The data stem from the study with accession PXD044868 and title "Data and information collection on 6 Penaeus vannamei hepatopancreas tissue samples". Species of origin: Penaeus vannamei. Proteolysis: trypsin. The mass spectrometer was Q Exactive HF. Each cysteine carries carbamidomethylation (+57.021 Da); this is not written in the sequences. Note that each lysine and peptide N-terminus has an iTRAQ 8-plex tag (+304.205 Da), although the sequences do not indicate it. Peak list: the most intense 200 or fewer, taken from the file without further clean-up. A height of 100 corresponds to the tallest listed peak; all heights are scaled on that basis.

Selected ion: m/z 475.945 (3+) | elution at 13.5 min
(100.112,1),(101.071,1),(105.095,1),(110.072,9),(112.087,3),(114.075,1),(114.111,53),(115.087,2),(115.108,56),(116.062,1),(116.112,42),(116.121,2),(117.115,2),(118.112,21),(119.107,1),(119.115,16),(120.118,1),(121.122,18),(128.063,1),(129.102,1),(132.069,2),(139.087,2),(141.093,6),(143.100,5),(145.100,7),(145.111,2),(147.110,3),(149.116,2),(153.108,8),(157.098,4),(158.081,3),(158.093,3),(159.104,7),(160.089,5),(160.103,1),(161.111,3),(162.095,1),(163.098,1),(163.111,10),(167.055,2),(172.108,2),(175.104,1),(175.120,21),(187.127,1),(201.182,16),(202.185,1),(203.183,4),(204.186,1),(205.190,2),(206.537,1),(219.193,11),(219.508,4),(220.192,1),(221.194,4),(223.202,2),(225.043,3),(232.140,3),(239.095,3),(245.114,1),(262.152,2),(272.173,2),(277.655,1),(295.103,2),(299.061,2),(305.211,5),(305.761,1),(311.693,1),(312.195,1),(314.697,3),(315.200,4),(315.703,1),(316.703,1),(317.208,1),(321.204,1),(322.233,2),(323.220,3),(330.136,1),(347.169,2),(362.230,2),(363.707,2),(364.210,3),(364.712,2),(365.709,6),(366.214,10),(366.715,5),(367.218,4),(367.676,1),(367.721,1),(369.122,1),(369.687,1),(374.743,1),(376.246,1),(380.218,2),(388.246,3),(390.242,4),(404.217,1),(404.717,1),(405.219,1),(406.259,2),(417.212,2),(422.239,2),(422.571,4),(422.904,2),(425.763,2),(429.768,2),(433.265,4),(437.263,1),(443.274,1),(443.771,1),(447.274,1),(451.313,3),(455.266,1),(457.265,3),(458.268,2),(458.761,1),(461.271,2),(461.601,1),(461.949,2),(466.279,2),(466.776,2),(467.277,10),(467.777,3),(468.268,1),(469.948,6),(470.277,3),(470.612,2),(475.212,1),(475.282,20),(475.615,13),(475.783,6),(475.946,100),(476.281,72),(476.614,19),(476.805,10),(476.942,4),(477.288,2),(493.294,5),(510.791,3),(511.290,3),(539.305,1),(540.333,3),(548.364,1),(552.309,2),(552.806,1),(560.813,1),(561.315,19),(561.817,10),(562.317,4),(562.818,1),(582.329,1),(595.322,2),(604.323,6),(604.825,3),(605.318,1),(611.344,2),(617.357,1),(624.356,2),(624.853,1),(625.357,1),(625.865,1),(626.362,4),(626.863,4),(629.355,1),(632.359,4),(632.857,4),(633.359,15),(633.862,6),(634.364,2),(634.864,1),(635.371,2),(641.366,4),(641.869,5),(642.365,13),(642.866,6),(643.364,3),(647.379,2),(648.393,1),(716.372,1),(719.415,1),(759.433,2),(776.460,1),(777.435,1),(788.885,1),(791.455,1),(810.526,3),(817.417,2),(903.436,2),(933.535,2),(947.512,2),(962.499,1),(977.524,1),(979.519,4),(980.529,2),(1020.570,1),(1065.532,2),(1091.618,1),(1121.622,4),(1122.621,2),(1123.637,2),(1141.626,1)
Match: TSPGKGDR 0.90
Theoretical neutral mass: 1424.8197 Da; Intensity explained: 50%; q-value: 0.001; From protein: Titin (C7M84_010820, A0A3R7NZ48); Species: Penaeus vannamei
Peak assignments:
112.087 → imm. R-17
114.111 → reporter
115.108 → reporter
116.112 → reporter
116.121 → reporter
117.115 → reporter
118.112 → reporter
119.107 → reporter
119.115 → reporter
120.118 → reporter
121.122 → reporter
158.093 → y1-17
175.120 → y1
305.211 → tag ion
330.136 → y3-17
347.169 → y3
390.242 → y4(2+)
406.259 → b1
458.761 → y6-17(2+)
467.277 → y6(2+)
467.777 → y6(2+) 13C
469.948 → p-18(3+)
475.946 → p(3+)
476.281 → p(3+) 13C
476.614 → p(3+) 13C2
493.294 → b2
510.791 → y7(2+)
511.290 → y7(2+) 13C
540.333 → b5(2+)
617.357 → b7-18(2+)
626.362 → b7(2+)
626.863 → b7(2+) 13C
629.355 → b4-18
647.379 → b4
933.535 → y6
1020.570 → y7